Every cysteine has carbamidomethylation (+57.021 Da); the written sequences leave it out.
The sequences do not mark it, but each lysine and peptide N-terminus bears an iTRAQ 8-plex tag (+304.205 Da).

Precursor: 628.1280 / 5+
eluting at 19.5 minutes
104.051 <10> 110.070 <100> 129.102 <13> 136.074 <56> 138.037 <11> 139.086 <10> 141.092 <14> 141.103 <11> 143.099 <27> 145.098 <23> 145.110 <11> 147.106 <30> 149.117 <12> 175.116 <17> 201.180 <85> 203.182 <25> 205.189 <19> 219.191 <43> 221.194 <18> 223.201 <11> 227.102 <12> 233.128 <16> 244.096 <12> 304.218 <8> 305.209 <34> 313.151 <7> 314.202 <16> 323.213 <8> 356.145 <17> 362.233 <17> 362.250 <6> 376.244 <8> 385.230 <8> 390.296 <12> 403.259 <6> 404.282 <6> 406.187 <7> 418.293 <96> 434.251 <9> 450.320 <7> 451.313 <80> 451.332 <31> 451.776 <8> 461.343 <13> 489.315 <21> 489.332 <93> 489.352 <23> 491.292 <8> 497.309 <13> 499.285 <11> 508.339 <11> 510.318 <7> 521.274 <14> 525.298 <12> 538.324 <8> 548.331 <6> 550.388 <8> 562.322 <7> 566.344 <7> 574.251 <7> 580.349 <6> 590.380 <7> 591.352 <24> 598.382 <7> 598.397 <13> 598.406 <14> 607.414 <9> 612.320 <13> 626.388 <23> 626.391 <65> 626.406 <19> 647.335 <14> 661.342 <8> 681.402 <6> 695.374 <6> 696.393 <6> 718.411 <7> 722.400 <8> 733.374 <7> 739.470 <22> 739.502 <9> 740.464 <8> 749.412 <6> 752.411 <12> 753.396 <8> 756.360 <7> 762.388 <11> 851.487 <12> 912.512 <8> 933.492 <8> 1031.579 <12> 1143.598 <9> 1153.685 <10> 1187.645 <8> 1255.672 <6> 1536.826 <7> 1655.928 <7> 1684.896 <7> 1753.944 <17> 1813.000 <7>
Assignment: GYSHKPEEFASIQDMSNGVK, probability 90%
Calculated mass: 3135.6427 Da; Precursor error: -12.4 ppm; Matched intensity: 23%; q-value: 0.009; Order taken from the database: H4-K5, P6-E8, F9-D14, M15-N17
Assignments:
110.070  H immonium
451.313  y1
136.074  Y immonium
591.352  b5^2+
362.233  b1
356.145  int. PEE
497.309  a2
612.320  b3
525.298  b2
104.051  M immonium
607.414  y3
550.388  y2
590.380  y3-NH3
1536.826  b8
574.251  int. PEEFA
733.374  b14^3+

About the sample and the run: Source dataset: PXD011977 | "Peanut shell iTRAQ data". The origin of the sample is Arachis hypogaea. Digestion enzyme: trypsin. Which instrument? TripleTOF 5600.